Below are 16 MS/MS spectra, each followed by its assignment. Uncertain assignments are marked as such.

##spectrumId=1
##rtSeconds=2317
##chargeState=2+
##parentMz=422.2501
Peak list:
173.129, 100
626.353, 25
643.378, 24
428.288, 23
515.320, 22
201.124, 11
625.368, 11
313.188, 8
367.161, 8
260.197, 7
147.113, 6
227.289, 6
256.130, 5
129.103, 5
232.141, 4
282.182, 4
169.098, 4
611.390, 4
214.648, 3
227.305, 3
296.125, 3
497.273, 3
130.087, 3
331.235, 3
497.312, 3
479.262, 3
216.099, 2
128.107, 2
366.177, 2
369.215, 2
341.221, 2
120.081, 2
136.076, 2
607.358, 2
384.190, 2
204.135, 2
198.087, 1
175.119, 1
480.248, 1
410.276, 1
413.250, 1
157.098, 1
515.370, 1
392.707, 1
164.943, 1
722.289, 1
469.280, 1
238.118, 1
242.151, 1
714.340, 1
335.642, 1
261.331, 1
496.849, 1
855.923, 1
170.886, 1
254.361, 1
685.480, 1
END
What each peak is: {"y1 +K": 147.113, "y2 +L": 260.197, "y3 +A": 331.235, "y4 +P": 428.288, "y4++": 214.648, "y5 +S": 515.320, "y6 +Q": 643.378, "b2 +SL": 201.124, "y1-H2O": 129.103, "y1-NH3": 130.087, "y4-H2O": 410.276, "y5-H2O": 497.312, "y6-H2O": 625.368, "y6-NH3": 626.353, "y6-H2O++": 313.188, "a2": 173.129, "parent-H2O++": 413.250, "PA internal": 169.098, "QS-H2O internal": 198.087, "QS internal": 216.099, "SPA-H2O internal": 238.118, "LQ internal": 242.151, "SPA internal": 256.130, "PAL internal": 282.182, "SPAL internal": 369.215, "QSPA internal": 384.190}
Assignment: SLQSPALK, very likely

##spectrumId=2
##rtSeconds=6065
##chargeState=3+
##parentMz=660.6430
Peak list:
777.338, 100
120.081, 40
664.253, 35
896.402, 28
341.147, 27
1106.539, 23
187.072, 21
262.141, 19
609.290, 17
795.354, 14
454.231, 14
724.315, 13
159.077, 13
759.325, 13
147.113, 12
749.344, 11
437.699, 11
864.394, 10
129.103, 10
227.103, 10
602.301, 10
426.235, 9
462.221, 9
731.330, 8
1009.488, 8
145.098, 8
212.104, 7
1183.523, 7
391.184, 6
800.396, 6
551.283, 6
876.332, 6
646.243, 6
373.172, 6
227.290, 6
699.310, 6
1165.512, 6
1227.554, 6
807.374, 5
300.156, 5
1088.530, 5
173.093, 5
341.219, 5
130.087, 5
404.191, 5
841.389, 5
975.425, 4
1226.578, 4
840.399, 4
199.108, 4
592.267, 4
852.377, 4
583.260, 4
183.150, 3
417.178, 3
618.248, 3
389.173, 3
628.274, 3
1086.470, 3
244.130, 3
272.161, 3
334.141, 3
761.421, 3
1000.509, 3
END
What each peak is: {"y1 +K": 147.113, "y7++": 391.184, "b2 +GE": 187.072, "b8++": 437.699, "y1-H2O": 129.103, "y1-NH3": 130.087, "a2": 159.077}
Assignment: GEEEATTRPIDHSEHGSK, likely

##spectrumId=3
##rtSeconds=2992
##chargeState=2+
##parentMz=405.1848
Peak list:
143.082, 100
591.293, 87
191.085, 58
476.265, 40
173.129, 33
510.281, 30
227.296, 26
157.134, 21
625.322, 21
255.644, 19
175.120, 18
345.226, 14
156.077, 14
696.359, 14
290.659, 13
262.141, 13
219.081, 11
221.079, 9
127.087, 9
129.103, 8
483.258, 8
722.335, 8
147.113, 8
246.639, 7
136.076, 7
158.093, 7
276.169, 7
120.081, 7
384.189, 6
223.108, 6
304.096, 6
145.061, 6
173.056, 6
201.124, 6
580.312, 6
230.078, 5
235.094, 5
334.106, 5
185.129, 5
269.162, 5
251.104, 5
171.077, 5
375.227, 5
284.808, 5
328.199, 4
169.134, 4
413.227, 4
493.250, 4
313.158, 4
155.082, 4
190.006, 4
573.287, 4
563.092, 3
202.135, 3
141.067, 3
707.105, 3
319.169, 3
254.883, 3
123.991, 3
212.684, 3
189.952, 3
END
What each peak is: {"y1 +R": 175.120, "y3 +GL": 345.226, "y4 +M": 476.265, "y5 +D": 591.293, "y6 +M": 722.335, "b2 +SM": 219.081, "b3 +D": 334.106, "y1-NH3": 158.093, "y3-NH3": 328.199, "y5-H2O": 573.287, "a2": 191.085, "DMG internal": 304.096}
Assignment: SMDMGLR, very likely

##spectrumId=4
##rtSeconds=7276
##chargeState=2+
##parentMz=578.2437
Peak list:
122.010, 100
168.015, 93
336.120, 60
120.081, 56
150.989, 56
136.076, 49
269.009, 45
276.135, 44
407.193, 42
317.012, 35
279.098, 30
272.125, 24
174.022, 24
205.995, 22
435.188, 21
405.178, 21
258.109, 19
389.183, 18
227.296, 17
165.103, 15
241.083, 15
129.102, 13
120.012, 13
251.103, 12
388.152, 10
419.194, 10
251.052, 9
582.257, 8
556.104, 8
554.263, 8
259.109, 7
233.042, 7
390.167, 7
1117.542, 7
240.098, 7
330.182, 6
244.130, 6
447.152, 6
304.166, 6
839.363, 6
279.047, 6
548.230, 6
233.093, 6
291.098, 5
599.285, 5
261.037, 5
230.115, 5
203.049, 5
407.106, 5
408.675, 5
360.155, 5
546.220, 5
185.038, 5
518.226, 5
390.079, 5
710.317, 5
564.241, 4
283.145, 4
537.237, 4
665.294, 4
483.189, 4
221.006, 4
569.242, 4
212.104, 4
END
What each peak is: nothing assigned
Assignment: no confident match

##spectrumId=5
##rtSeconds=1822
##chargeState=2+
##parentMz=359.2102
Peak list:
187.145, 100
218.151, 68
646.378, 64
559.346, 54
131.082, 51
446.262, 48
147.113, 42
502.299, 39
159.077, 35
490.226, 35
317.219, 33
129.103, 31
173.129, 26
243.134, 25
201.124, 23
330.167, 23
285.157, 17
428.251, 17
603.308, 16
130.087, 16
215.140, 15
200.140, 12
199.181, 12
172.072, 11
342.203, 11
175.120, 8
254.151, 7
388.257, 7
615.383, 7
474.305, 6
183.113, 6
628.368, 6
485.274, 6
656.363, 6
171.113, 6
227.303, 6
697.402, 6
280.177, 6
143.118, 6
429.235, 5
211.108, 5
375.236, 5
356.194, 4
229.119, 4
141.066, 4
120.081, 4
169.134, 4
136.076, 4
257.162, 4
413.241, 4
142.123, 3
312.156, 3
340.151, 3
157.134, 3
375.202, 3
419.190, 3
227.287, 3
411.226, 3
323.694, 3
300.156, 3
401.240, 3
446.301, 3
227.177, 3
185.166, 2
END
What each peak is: {"y1 +K": 147.113, "y2 +A": 218.151, "y3 +V": 317.219, "y4 +E": 446.262, "y5 +L": 559.346, "y5++": 280.177, "y6 +S": 646.378, "y6++": 323.694, "b2 +AS": 159.077, "y1-H2O": 129.103, "y1-NH3": 130.087, "y2-H2O": 200.140, "y2-NH3": 201.124, "y4-H2O": 428.251, "y4-NH3": 429.235, "y6-H2O": 628.368, "b2-H2O": 141.066, "b3-H2O": 254.151, "a2": 131.082, "VA-CO internal": 143.118, "VA internal": 171.113, "EV-H2O internal": 211.108, "LE-CO internal": 215.140, "EV internal": 229.119, "LE internal": 243.134, "EVA internal": 300.156, "SLE-H2O internal": 312.156, "SLE internal": 330.167, "LEV internal": 342.203, "LEVA internal": 413.241}
Assignment: ASLEVAK, near certain

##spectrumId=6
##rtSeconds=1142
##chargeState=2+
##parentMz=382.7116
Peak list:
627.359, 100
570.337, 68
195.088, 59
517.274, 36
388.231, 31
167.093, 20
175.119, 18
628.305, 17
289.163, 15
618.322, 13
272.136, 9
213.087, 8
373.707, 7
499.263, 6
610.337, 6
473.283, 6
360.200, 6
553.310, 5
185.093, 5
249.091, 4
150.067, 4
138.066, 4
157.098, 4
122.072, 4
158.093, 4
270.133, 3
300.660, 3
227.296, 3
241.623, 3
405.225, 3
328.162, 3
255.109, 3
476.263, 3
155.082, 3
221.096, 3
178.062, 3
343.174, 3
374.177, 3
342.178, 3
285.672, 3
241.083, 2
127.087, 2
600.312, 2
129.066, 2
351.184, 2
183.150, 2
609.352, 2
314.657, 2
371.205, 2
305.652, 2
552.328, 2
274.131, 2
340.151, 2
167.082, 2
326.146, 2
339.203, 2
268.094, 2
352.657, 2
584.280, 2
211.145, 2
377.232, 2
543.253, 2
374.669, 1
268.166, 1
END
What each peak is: nothing assigned
Assignment: no confident match

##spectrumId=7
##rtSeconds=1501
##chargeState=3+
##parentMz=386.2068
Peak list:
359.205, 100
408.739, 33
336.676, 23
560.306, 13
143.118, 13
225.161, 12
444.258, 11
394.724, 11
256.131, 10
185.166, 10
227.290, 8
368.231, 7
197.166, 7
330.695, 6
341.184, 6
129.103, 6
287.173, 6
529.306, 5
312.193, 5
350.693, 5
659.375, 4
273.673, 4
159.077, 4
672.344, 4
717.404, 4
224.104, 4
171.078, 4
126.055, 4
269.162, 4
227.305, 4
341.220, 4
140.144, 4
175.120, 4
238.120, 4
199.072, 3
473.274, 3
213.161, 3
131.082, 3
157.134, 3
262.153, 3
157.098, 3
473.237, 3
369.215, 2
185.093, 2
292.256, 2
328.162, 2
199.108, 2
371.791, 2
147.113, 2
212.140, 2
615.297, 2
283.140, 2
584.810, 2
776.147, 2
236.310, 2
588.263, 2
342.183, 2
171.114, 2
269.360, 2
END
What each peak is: nothing assigned
Assignment: no confident match

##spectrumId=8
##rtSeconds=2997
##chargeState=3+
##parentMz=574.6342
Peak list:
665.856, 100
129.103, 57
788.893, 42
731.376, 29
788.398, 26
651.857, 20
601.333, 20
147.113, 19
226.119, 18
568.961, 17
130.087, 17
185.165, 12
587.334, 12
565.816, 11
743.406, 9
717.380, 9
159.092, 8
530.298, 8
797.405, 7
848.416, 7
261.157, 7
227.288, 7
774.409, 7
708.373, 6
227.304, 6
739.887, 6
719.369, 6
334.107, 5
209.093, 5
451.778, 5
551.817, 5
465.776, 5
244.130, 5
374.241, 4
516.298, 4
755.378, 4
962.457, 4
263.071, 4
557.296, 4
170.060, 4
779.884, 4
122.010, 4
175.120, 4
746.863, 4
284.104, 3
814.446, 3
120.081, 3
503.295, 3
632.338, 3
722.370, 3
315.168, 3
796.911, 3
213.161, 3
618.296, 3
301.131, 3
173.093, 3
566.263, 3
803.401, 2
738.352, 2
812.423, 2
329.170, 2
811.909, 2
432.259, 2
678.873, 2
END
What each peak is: nothing assigned
Assignment: not identified

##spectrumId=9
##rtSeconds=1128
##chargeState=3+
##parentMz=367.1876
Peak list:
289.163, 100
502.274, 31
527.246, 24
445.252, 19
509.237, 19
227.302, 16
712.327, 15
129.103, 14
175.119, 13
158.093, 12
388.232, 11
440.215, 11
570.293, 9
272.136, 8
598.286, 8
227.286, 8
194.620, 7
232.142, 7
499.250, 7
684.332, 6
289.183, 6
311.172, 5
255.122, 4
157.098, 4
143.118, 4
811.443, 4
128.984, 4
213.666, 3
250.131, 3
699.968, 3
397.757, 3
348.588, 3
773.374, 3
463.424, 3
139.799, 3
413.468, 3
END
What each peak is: nothing assigned
Assignment: no reliable match

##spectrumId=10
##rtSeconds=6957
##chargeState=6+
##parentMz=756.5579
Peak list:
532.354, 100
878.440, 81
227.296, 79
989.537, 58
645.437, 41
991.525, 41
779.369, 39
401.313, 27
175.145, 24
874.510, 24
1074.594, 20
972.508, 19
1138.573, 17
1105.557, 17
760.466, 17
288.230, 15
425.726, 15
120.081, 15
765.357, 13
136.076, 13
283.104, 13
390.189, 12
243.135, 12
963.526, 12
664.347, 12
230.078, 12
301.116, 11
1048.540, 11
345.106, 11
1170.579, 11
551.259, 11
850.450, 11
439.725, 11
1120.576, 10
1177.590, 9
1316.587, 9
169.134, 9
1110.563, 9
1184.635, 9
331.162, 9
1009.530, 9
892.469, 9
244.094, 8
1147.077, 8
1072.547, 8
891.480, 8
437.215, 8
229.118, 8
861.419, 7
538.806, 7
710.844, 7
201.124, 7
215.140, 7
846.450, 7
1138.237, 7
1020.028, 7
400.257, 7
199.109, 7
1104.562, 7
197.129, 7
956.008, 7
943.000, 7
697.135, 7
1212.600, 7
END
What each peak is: nothing assigned
Assignment: unassigned

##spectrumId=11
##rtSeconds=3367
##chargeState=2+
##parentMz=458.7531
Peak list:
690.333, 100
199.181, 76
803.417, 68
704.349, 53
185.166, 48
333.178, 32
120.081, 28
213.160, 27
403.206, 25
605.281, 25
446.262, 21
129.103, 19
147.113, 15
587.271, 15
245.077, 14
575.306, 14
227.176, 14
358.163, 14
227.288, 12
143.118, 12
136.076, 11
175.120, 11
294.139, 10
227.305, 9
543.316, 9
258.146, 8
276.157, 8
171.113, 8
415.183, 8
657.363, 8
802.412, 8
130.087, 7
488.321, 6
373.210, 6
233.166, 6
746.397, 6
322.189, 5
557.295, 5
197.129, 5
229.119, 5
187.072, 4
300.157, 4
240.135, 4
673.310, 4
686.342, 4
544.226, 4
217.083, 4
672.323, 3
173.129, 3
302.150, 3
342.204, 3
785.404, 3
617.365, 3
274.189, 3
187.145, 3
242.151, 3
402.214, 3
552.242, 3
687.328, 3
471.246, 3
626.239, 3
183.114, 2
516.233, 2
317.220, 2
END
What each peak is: {"y1 +K": 147.113, "y2 +E": 276.157, "y3 +G": 333.178, "y4 +L": 446.262, "y5 +E": 575.306, "y6 +D": 690.333, "y7 +L": 803.417, "y7++": 402.214, "b2 +LL": 227.176, "b3 +D": 342.204, "b4 +E": 471.246, "y1-H2O": 129.103, "y1-NH3": 130.087, "y2-H2O": 258.146, "y5-H2O": 557.295, "y6-H2O": 672.323, "y6-NH3": 673.310, "y7-H2O": 785.404, "a2": 199.181, "LG-CO internal": 143.118, "LG internal": 171.113, "GE internal": 187.072, "DE-CO internal": 217.083, "LD internal": 229.119, "DE internal": 245.077, "ELG internal": 300.157, "LDE internal": 358.163, "DELG internal": 415.183}
Assignment: LLDELGEK, near certain

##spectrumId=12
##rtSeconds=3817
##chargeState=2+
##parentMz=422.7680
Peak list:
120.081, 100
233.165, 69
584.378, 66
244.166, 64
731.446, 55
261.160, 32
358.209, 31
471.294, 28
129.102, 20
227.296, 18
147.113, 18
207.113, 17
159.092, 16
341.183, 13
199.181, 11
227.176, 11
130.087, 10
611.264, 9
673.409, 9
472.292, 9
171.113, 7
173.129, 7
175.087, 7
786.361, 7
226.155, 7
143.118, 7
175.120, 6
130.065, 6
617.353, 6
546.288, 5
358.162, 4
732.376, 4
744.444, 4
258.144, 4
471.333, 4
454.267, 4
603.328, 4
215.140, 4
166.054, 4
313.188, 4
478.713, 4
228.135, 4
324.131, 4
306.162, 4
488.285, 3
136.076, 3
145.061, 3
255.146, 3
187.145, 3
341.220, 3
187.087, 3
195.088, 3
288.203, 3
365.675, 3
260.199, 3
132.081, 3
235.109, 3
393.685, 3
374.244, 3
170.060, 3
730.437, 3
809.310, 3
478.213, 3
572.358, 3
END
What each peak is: {"y1 +K": 147.113, "y2 +P": 244.166, "y3 +N": 358.209, "y4 +I": 471.294, "y5 +I": 584.378, "y6 +F": 731.446, "b2 +IF": 261.160, "b3 +I": 374.244, "y1-H2O": 129.102, "y1-NH3": 130.087, "y2-H2O": 226.155, "y3-NH3": 341.183, "y4-NH3": 454.267, "a2": 233.165, "II-CO internal": 199.181, "II internal": 227.176, "IN internal": 228.135, "IIN internal": 341.220, "FIIN internal": 488.285, "Imm-F": 120.081}
Assignment: IFIINPK, very likely

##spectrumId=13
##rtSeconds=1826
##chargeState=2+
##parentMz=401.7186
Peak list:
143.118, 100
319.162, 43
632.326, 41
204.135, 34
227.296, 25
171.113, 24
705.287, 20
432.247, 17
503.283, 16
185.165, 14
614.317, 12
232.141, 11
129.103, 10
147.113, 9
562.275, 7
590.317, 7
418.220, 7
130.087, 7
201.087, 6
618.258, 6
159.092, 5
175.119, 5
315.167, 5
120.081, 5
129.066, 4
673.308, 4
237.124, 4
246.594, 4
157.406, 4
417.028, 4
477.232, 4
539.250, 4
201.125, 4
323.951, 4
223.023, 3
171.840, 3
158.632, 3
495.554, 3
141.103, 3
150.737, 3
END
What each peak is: nothing assigned
Assignment: unassigned

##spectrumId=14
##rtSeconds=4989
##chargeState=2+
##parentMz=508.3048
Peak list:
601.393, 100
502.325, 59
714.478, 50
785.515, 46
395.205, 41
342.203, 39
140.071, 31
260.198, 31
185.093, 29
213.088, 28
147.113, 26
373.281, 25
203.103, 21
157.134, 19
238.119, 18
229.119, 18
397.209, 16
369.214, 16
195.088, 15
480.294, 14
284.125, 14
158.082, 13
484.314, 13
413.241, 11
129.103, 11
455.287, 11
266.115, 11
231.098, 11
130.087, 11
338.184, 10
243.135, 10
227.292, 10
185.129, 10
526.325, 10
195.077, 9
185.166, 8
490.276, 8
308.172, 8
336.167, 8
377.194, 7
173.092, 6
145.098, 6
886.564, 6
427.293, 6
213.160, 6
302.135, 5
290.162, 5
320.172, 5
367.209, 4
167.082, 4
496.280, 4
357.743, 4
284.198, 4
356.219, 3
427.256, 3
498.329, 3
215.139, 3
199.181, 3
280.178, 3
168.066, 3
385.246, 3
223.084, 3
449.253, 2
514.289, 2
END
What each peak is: nothing assigned
Assignment: not identified

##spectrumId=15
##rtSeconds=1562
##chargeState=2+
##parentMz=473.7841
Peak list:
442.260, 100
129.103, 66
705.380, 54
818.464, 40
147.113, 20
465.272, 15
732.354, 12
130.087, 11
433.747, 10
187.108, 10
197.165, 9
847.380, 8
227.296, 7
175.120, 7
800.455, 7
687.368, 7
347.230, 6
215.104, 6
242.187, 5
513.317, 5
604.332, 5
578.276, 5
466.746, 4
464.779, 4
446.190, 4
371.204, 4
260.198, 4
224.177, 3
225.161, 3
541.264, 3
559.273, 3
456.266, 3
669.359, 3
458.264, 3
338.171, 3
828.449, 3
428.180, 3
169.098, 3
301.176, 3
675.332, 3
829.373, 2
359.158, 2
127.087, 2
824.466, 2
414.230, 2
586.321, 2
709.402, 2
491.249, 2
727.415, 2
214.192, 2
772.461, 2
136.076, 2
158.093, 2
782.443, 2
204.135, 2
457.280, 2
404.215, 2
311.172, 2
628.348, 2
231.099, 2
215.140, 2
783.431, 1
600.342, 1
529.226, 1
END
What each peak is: {"y1 +K": 147.113, "y2 +L": 260.198, "y3 +S": 347.230, "y5 +EQ": 604.332, "y6 +T": 705.380, "y7 +L": 818.464, "b2 +KL": 242.187, "b5 +TEQ": 600.342, "b6 +S": 687.368, "b7 +L": 800.455, "y1-H2O": 129.103, "y1-NH3": 130.087, "y4-H2O": 457.280, "y4-NH3": 458.264, "y5-H2O": 586.321, "b2-H2O": 224.177, "b2-NH3": 225.161, "b6-H2O": 669.359, "b7-H2O": 782.443, "b7-NH3": 783.431, "a2": 214.192, "a7": 772.461, "parent-H2O++": 464.779, "parent-NH3++": 465.272, "TEQ internal": 359.158, "TEQS internal": 446.190}
Assignment: KLTEQSLK, very likely

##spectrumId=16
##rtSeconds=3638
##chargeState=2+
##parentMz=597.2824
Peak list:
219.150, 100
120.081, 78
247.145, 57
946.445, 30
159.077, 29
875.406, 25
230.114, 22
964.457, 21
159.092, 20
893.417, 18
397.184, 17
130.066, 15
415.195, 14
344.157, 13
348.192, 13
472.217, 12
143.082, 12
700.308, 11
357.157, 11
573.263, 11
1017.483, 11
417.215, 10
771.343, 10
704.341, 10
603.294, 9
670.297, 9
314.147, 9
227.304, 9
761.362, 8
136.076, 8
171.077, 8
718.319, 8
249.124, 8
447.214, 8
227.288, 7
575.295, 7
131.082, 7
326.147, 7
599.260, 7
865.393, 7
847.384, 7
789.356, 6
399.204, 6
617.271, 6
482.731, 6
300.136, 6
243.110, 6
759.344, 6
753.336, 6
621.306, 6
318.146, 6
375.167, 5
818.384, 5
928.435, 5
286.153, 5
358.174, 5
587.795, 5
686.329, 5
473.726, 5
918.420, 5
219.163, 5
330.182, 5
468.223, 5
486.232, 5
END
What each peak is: nothing assigned
Assignment: no confident match

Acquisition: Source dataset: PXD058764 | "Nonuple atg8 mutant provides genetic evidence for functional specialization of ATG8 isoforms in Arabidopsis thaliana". Organism: Arabidopsis thaliana. Experimental condition: strain: Col-0; material: seedlings, 7-day-old; extract: streptavidin pull-down of biotinylated proteins, on-bead trypsin digest. Proteins were proteolysed with trypsin. How were the spectra acquired? On Orbitrap Exploris 480, using HCD.